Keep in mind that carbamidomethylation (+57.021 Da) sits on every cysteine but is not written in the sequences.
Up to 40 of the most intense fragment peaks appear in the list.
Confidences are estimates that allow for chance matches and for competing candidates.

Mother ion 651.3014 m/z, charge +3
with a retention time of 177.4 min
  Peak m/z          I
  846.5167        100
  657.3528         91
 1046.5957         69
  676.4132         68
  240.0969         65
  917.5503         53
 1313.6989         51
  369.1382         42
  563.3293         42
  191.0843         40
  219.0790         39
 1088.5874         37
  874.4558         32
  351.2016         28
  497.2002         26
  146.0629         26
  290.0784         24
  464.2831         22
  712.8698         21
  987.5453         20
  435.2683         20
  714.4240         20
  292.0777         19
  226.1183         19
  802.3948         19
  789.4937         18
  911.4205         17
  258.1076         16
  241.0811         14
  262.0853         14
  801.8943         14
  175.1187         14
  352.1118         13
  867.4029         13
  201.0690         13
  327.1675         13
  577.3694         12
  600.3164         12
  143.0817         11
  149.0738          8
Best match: MSMCEPQTLCHILGFK (99%)
Mass error: -0.0 ppm
Explained intensity: 42%
Cleavages seen: 10 of 15
Species: Homo sapiens
Observed mass: 1950.882 Da
Order not fixed by the main ion series: M1-S2, C4-E5, P6-Q7, G14-K16
Ions assigned:
657.3528: y11^2
1313.6989: y11
191.0843: a2
219.0790: b2
1088.5874: y9
874.4558: y7
351.2016: y3
464.2831: y4
712.8698: y12-H2O^2
987.5453: y8
714.4240: y6
802.3948: y13^2+i
801.8943: y13^2
867.4029: y14^2
201.0690: b2-H2O
327.1675: internal PQT
577.3694: y5
600.3164: y10-NH3^2

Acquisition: Sample organism: Homo sapiens. Conditions of this sample: strain: K562; treatment: none (nuclear proteome); extract: nuclear extract, FASP digest; method: label-free, SAX fractionation; fraction: SAX pH 6. Tandem mass spectra were obtained by HCD.